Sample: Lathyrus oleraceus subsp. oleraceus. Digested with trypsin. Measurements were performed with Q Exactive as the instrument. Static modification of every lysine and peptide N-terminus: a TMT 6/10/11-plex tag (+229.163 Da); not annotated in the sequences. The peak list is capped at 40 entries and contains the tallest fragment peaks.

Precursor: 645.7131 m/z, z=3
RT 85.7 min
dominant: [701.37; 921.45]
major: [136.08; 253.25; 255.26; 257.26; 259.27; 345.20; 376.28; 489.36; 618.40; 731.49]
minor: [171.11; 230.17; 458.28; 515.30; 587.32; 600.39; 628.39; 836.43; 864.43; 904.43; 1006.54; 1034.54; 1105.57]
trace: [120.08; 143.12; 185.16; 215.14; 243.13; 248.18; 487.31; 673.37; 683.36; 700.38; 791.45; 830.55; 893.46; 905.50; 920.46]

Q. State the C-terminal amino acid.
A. Lysine (K)

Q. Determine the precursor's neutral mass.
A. Taking the proton mass 1.00728 off the m/z and then multiplying by 3 gives 1934.117 Da.

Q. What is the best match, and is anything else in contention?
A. N(deam)IENYGLAVLEIK
Probability: 99%

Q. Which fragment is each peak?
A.
mz,ion
136.08,imm(Y)
143.12,GL-CO internal
171.11,GL internal
215.14,IE-CO internal
230.17,whole tag
243.13,IE internal
345.20,b_1
376.28,y_1
458.28,b_2
489.36,y_2
587.32,b_3
600.39,y_3-H2O
618.40,y_3
673.37,a_4
683.36,b_4-H2O
701.37,b_4
731.49,y_4
830.55,y_5
836.43,a_5
864.43,b_5
893.46,a_6
904.43,b_6-NH3
921.45,b_6
1006.54,a_7
1034.54,b_7
1105.57,b_8

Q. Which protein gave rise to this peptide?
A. p54 protein (p54, O49927, Pisum sativum), residues 124 to 136.

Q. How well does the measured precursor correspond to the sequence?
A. The theoretical m/z is 645.7116, which gives an error of +2.3 ppm.

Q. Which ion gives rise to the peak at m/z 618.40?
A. m/z 618.40 = y_3; the last 3 residues (EIK), charge 1+.

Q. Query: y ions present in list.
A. y1, y2, y3, y4 and y5.